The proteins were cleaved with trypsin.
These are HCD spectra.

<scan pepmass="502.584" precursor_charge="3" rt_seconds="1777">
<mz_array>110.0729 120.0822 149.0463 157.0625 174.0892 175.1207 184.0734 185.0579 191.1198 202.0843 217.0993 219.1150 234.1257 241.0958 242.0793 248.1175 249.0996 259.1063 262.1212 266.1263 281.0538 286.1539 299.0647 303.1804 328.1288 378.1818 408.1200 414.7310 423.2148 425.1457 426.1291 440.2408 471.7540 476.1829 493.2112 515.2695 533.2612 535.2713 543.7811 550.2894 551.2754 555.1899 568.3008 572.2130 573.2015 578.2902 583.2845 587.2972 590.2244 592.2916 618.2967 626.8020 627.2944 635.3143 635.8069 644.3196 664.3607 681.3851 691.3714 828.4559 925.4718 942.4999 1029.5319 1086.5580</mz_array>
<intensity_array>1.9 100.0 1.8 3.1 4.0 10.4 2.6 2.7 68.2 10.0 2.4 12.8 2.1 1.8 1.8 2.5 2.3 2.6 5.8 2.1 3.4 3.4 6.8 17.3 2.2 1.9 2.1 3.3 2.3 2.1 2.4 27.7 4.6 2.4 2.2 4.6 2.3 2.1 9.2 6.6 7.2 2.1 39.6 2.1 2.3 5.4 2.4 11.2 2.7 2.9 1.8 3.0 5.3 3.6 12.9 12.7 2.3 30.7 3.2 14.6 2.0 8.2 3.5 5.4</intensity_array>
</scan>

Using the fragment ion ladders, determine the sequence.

The precursor, m/z 502.584 with charge state 3+, has neutral mass 1504.730 Da.

y series, read from the C-terminus, starting from water plus a proton (19.018):
y1 175.1207: +156.1029 = R
y2 303.1804: +128.0597 = Q
y3 440.2408: +137.0604 = H
y4 568.3008: +128.0600 = Q
y5 681.3851: +113.0843 = L/I
y6 828.4559: +147.0708 = F
y7 942.4999: +114.0440 = N
y8 1029.5319: +87.0320 = S
y9 1086.5580: +57.0261 = G
Gap from the last y ion to MH+: 419.18 = a gap, not read here

Sequence with mass gaps: [419.18]GSNFLQHQR. L stands for leucine or isoleucine, which have the same mass.

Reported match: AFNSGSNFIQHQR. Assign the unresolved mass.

The gap of 419.18 is AFNS, calculated 419.180.
Total: 1504.717 Da calculated, 1504.730 Da from the precursor.

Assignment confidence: 0.99
Peaks accounted for:
immonium H	110.0729
immonium F	120.0822
int(NS-CO)	174.0892
y1	175.1207
int(NS-H2O)	184.0734
a2	191.1198
int(NS)	202.0843
b2	219.1150
int(FN-CO)	234.1257
int(NSG-H2O)	241.0958
int(NSG)	259.1063
int(FN)	262.1212
int(QH)	266.1263
y2-NH3	286.1539
y2	303.1804
y6++	414.7310
y3-NH3	423.2148
y3	440.2408
y7++	471.7540
y8++	515.2695
y9-NH3++	535.2713
y9++	543.7811
y4-H2O	550.2894
y4-NH3	551.2754
y4	568.3008
y10-H2O++	578.2902
y10++	587.2972
y11-H2O++	635.3143
y11-NH3++	635.8069
y11++	644.3196
y5-NH3	664.3607
y5	681.3851
y6	828.4559
y7-NH3	925.4718
y7	942.4999
y8	1029.5319
y9	1086.5580